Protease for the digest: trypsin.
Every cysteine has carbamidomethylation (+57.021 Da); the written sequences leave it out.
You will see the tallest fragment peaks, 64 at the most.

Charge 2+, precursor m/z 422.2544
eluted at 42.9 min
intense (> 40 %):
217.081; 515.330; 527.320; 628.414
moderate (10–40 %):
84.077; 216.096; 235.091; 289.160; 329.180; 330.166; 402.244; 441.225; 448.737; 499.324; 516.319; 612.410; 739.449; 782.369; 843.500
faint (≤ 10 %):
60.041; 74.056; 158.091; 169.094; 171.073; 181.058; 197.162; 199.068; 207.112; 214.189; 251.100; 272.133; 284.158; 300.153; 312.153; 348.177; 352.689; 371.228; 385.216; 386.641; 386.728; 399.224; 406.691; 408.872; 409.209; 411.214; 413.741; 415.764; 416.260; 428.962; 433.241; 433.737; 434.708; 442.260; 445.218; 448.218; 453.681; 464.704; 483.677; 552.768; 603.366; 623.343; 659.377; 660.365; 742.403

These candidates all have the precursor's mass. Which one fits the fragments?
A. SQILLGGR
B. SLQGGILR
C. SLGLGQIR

The answer is A. The counts of b and y ions that match are 7 for A, 2 for B and 2 for C.

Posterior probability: 99%
Annotated peaks: 628.41 = y6, 515.33 = y5, 216.10 = b2, 402.24 = y4, 843.50 = parent, 289.16 = y3, 329.18 = b3, 739.45 = y7-NH3, 158.09 = y1-NH3, 272.13 = y3-NH3, 413.74 = parent-NH3²⁺, 199.07 = b2-NH3, 312.15 = b3-NH3, 385.22 = y4-NH3, 442.26 = b4